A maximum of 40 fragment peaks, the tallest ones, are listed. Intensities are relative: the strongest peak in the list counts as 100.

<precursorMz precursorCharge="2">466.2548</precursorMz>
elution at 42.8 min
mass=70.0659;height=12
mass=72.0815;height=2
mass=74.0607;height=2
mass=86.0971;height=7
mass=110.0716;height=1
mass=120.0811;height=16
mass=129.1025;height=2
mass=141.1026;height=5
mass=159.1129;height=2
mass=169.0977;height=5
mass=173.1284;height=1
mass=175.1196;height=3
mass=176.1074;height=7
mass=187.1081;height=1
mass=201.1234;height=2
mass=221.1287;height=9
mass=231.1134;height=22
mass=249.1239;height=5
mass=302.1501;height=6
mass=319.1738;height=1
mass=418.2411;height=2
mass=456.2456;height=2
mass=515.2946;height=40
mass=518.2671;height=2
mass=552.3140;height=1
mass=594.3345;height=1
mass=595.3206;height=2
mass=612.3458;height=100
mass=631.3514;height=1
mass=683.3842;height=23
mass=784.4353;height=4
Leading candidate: FTAPPVSGR
Posterior probability: 0.99
Formula: C42H66N12O12
Error: +2.9 ppm
Explained intensity: 91%
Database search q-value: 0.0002
Protein match: Coiled-coil domain-containing protein 120 (CCDC120, Q96HB5)
Protein positions: 616-624
Measured neutral mass: 930.495 Da
Explained peaks: 175.1196 = y1, 319.1738 = y3, 418.2411 = y4, 515.2946 = y5, 612.3458 = y6, 683.3842 = y7, 784.4353 = y8, 249.1239 = b2, 594.3345 = y6-H2O, 231.1134 = b2-H2O, 302.1501 = b3-H2O, 595.3206 = b6-H2O, 221.1287 = a2, 141.1026 = internal-AP-CO, 159.1129 = internal-VS-CO, 169.0977 = internal-AP, 187.1081 = internal-VS, 70.0659 = Imm-P, 72.0815 = Imm-V, 74.0607 = Imm-T, 120.0811 = Imm-F

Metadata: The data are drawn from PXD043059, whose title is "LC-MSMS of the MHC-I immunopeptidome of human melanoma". The sample derives from Homo sapiens. The sample: extract: MHC class I immunoprecipitated peptides. These peptides were analyzed without prior protease digestion. Analysis was carried out on orbitrap.